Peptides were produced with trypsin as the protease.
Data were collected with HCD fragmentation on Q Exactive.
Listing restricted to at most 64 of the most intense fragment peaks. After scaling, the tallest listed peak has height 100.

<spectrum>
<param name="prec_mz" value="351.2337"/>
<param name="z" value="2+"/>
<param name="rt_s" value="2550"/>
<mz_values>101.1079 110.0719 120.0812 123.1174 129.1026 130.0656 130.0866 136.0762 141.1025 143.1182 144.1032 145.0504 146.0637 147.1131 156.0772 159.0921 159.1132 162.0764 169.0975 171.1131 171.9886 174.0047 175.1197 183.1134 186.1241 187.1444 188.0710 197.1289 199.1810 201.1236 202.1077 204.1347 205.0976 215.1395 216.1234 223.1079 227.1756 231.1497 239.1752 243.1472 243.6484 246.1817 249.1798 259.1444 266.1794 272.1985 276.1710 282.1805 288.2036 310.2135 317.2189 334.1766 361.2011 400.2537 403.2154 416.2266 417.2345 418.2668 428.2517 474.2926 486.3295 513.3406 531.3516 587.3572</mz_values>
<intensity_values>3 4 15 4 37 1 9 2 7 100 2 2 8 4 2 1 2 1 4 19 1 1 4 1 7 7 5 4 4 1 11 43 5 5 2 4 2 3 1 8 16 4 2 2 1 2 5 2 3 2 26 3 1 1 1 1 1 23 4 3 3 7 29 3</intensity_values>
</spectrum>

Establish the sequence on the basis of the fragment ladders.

Precursor m/z 351.2337 at 2+ works out to 700.453 Da neutral mass.

The y series goes from the C-terminus, and its starting value is water plus a proton (19.018):
y1 147.1131: +128.0953 = K
y2 204.1347: +57.0216 = G
y3 317.2189: +113.0842 = L/I
y4 418.2668: +101.0479 = T
y5 531.3516: +113.0848 = L/I
From the last y ion to the intact peptide (MH+): 170.11 = maybe A + V, or G + L/I; order not shown

These singly charged ions give only part of the sequence: [170.11 Da]LTLGK. L stands for leucine or isoleucine, which have the same mass.

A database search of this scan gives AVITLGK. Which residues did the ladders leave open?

AV weighs 170.106, for the gap of 170.11.
Its calculated mass is 700.448 Da, and the precursor gives 700.453.

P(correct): 95%
Annotated peaks:
immonium K 101.1079
y1-H2O+ 129.1026
y1-NH3+ 130.0866
a2+ 143.1182
y1+ 147.1131
b2+ 171.1131
y2-H2O+ 186.1241
internal-IT-CO 187.1444
internal-IT-H2O 197.1289
y4-NH3++ 201.1236
y2+ 204.1347
internal-IT 215.1395
y5++ 266.1794
y3+ 317.2189
y4-H2O+ 400.2537
y4+ 418.2668
y5-H2O+ 513.3406
y5+ 531.3516